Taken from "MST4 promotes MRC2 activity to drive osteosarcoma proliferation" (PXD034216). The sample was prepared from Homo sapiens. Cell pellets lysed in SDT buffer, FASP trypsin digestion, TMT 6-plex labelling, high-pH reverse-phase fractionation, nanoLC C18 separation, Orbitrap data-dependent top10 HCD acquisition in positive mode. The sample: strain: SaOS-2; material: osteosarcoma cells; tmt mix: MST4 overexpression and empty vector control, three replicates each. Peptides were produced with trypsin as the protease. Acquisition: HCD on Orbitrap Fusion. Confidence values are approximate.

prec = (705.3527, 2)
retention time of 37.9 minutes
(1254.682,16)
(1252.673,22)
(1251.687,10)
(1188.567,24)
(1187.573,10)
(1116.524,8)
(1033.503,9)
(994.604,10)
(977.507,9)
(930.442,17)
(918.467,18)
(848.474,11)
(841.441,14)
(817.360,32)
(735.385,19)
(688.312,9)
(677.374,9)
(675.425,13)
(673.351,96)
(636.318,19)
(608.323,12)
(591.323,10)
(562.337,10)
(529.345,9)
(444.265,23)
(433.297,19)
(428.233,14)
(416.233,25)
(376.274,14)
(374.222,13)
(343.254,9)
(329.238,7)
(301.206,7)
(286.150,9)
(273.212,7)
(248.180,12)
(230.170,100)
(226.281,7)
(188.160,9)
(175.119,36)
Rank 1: (tmt)-M(ox)DMEEIIQR
Reliability: high
Alternatives: none
Chemical formula: C55[13C]4H101N14[15N]O20S2
Calculated monoisotopic mass: 1408.6893 Da
Bonds covered: 4 of 8
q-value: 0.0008
From protein: Polyadenylate-binding protein-interacting protein 1 (PAIP1, Q9H074)
Position in protein: 340-348
Species: Homo sapiens
Stretches of unproven order: M3-E5, I6-Q8
Peak annotations:
(1254.682,16) "n/a"
(1252.673,22) "n/a"
(1251.687,10) "n/a"
(1188.567,24) "n/a"
(1187.573,10) "n/a"
(1116.524,8) "n/a"
(1033.503,9) "y8"
(994.604,10) "n/a"
(977.507,9) "n/a"
(930.442,17) "b6-CH4SO"
(918.467,18) "y7"
(848.474,11) "n/a"
(841.441,14) "n/a"
(817.360,32) "b5-CH4SO"
(735.385,19) "n/a"
(688.312,9) "n/a"
(677.374,9) "n/a"
(675.425,13) "n/a"
(673.351,96) "prec-CH4SO++"
(636.318,19) "n/a"
(608.323,12) "n/a"
(591.323,10) "n/a"
(562.337,10) "n/a"
(529.345,9) "y4"
(444.265,23) "n/a"
(433.297,19) "n/a"
(428.233,14) "b2-CH4SO"
(416.233,25) "n/a"
(376.274,14) "n/a"
(374.222,13) "n/a"
(343.254,9) "n/a"
(329.238,7) "n/a"
(301.206,7) "n/a"
(286.150,9) "y2-NH3"
(273.212,7) "n/a"
(248.180,12) "n/a"
(230.170,100) "whole tag"
(226.281,7) "n/a"
(188.160,9) "n/a"
(175.119,36) "y1"